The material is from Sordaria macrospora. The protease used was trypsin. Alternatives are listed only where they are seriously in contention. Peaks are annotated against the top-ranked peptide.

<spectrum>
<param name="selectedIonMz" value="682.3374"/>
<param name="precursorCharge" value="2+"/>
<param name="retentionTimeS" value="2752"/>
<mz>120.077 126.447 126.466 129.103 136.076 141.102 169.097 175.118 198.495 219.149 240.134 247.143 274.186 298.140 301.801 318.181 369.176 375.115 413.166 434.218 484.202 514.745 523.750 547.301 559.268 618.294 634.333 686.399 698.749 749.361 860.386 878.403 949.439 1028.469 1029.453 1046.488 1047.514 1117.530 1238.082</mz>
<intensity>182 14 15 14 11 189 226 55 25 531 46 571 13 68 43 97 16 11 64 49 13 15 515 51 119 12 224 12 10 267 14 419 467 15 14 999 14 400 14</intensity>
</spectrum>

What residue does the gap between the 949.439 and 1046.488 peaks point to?
That is a gap of 97.049, so it matches proline (P) (residue mass 97.053).

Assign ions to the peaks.
175.118 y1 +R | 274.186 y2 +V | 434.218 y3 +C(+57.02) | 547.301 y4 +L | 634.333 y5 +S | 749.361 y6 +D | 878.403 y7 +E | 949.439 y8 +A | 1046.488 y9 +P | 523.750 y9²⁺ | 1117.530 y10 +A | 559.268 y10²⁺ | 247.143 b2 +FV | 318.181 b3 +A | 860.386 y7-H2O | 514.745 y9-H2O²⁺ | 219.149 a2 | 141.102 int AP-CO | 169.097 int AP | 240.134 int APA | 298.140 int PAE | 369.176 int APAE | 413.166 int PAED

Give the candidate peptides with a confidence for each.
FVAPAEDSLC(+57.02)VR
Conf.: 0.99

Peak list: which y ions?
y1, y2, y3, y4, y5, y6, y7, y8, y9 and y10.

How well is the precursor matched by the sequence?
The error is 0.0 ppm, given a calculated m/z of 682.3374.